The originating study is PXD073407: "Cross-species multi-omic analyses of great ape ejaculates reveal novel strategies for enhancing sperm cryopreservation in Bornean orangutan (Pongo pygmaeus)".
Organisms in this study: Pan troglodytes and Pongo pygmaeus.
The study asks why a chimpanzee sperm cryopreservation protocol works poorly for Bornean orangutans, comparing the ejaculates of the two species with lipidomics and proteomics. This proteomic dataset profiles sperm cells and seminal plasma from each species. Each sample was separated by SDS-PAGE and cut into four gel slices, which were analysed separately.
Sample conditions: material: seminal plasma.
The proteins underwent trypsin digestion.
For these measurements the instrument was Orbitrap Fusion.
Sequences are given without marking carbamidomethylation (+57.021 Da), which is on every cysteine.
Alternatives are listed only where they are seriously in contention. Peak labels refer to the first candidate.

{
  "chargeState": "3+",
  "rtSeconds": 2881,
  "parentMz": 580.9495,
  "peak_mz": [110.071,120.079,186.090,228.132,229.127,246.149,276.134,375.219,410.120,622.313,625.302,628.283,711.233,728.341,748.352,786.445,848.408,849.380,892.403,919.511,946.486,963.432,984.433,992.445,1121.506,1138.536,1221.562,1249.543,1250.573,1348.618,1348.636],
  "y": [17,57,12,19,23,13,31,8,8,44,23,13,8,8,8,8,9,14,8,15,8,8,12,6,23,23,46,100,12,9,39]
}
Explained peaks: immonium H 110.071 | immonium F 120.079 | int GQ 186.090 | y2 246.149 | int FQ 276.134 | b5 622.313 | b13^2 748.352 | b7 848.408 | b8 963.432 | b10 1121.506 | b11 1249.543 | b12 1348.636
Peptide call: HSLFHPEDTGQVFQV
Match probability: 0.99
Other candidates: nothing close
Monoisotopic mass: 1739.8267 Da
Error: -0.0 ppm
Matched intensity: 57%
Bonds covered: 7 of 14
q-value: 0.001
Observed mass: 1739.827 Da
Peptide ends: one end was not made by the enzyme